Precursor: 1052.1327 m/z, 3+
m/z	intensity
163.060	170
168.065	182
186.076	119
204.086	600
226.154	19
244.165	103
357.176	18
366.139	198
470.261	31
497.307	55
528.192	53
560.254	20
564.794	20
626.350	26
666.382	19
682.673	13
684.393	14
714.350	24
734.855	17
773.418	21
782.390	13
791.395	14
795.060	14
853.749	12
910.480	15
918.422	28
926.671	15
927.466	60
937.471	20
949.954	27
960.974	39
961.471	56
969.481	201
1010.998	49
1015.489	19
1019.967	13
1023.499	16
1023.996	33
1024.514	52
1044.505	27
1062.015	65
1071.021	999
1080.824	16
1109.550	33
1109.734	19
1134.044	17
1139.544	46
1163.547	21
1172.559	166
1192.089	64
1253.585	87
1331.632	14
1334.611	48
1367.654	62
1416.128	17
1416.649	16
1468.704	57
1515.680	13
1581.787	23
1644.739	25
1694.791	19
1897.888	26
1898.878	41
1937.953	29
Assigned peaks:
244.165 → y2
497.307 → y5
626.350 → y6
773.418 → y7
910.480 → y8
1024.514 → y9
1139.544 → y10
1367.654 → y12
1468.704 → y13
734.855 → y13 2+
1581.787 → y14
791.395 → y14 2+
357.176 → b3
470.261 → b4
684.393 → b6
1694.791 → b15
226.154 → y2-H2O
666.382 → b6-H2O
782.390 → b7-NH3
168.065 → HexNAc-2H2O oxonium
186.076 → HexNAc-H2O oxonium
204.086 → HexNAc oxonium
366.139 → HexHexNAc oxonium
528.192 → Hex2HexNAc oxonium
714.350 → Y1 3+
969.481 → Y0 2+
1071.021 → Y1 2+
1172.559 → Y2 2+
1253.585 → Y3 2+
1334.611 → Y4 2+
1937.953 → Y0
Proposed peptides:
  LEN[+1216.4229]LTLDDNHFEGPVPK (probable)
Molecular formula: C132H208N24O64
Theoretical neutral mass: 3153.3759 Da
Cleavages seen: 11 of 16
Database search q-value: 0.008
Measured neutral mass: 3153.376 Da
Order taken from the database: L1-N3, G13-V15, P16-K17

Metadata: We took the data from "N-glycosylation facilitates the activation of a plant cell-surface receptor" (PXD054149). The biological source of the sample is Arabidopsis thaliana. Sample conditions: material: seedlings, MIK2-HA gel band; genotype: 35S::MIK2-HA overexpression; time: 2 weeks; medium: 1/2 MS plates; extract: anti-HA immunoprecipitation, in-gel trypsin digest. Peptides were generated by digestion with trypsin. Setup: Orbitrap Fusion Lumos, HCD.